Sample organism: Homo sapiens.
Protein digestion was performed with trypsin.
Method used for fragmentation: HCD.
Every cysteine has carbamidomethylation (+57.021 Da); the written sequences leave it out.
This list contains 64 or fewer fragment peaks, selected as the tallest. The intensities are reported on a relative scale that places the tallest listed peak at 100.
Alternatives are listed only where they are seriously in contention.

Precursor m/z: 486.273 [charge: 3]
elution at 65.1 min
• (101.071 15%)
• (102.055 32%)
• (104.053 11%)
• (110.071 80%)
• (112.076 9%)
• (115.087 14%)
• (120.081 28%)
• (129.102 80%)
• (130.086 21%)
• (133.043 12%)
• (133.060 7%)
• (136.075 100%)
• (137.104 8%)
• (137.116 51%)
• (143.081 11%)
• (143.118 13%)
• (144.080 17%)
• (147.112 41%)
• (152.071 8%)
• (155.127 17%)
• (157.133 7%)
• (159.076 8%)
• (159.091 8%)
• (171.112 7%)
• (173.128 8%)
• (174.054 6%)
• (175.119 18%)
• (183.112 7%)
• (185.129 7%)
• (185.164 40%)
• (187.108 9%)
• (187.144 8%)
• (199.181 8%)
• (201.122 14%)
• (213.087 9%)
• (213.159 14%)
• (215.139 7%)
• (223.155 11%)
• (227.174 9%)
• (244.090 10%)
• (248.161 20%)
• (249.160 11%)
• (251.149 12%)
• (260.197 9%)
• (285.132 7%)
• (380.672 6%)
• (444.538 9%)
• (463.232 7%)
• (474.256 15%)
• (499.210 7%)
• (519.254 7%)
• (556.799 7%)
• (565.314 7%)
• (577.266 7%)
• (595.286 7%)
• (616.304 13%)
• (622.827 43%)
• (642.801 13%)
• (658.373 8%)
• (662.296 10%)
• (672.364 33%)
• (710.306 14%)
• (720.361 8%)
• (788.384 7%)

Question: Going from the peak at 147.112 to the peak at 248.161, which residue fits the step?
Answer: Subtraction gives 101.049, which matches the residue mass of threonine (T) (101.048).

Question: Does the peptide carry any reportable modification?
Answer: The answer is no.

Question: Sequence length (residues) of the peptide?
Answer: Residues: 13.

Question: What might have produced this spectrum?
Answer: IVDQNTKLAPETK (prob. 99%)

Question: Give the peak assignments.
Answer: 101.071 is Q immonium; 102.055 is E immonium; 129.102 is y(1)-H2O; 130.086 is y(1)-NH3; 147.112 is y(1); 185.164 is a(2); 213.159 is b(2); 248.161 is y(2); 474.256 is y(4); 556.799 is y(10)-NH3++; 565.314 is y(10)++; 622.827 is y(11)++; 658.373 is y(6); 672.364 is y(12)++